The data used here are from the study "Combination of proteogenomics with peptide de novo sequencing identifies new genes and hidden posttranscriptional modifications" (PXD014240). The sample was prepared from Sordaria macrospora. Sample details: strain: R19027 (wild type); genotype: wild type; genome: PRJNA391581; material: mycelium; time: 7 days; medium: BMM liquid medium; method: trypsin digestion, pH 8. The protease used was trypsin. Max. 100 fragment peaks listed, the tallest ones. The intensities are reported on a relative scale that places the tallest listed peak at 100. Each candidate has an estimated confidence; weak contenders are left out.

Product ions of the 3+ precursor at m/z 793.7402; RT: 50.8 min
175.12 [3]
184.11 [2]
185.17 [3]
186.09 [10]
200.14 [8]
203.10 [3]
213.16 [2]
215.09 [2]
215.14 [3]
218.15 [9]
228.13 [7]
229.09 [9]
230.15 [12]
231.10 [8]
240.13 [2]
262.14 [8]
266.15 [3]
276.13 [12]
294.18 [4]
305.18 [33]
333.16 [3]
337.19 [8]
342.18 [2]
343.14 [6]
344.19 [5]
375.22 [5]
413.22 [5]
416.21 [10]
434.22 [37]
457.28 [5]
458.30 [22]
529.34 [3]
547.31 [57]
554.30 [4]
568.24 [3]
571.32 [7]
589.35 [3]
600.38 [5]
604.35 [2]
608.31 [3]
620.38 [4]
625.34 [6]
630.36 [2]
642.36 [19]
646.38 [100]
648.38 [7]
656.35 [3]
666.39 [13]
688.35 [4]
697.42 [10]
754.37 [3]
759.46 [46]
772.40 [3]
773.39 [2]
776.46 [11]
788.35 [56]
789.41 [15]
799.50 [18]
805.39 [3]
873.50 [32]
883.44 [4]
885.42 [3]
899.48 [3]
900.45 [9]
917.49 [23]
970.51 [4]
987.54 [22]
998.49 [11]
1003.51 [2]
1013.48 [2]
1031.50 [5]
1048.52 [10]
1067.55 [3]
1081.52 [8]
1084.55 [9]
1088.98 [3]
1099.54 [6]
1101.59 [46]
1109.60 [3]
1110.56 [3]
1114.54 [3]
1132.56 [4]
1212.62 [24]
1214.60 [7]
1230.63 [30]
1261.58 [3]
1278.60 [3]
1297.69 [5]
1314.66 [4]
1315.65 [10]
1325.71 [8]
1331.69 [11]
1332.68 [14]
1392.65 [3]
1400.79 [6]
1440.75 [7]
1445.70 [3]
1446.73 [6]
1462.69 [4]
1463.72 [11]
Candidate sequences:
1) TKNLNAFQMTENNNIVIESAK	0.99
Modifications: none | Chemical formula: C101H167N29O35S | Matched intensity: 68% | Bond coverage: 18 of 20 | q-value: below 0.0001 | Source protein: Fimbrin (SMACR_06170, A0A8S8ZRL9) | Location: 206-226 | Organism: Sordaria macrospora | Order not fixed by the main ion series: T1-K2, A20-K21
Assigned peaks:
185.17: int(IV-CO)
186.09: int(NA)
200.14: y2-H2O
203.10: int(TE-CO)
213.16: int(IV)
218.15: y2
228.13: int(NL)
229.09: int(NN)
230.15: b2
231.10: int(TE)
276.13: int(FQ)
305.18: y3
333.16: int(NAF)
342.18: int(NLN)
343.14: int(NNN)
344.19: b3
413.22: int(NLNA)
416.21: y4-H2O
434.22: y4
457.28: b4
547.31: y5
554.30: b5-NH3
571.32: b5
625.34: b6-NH3
642.36: b6
646.38: y6
759.46: y7
772.40: b7-NH3
789.41: b7
873.50: y8
899.48: b8-H2O
900.45: b8-NH3
917.49: b8
970.51: y9-NH3
987.54: y9
1031.50: b9-NH3
1048.52: b9
1081.52: b19++
1084.55: y10-NH3
1101.59: y10
1132.56: b10-NH3
1212.62: y11-H2O
1230.63: y11
1261.58: b11-NH3
1278.60: b11
1314.66: y12-NH3
1331.69: y12
1392.65: b12
1445.70: y13-NH3
Probable second peptide in the scan: ADRGSSVDPITLLDK, charge 2, m/z 793.92; its peaks: y2 262.14, y3 375.22, y5 589.35, b8 788.35, y7 799.50, b10 998.49, b11 1099.54, b13 1325.71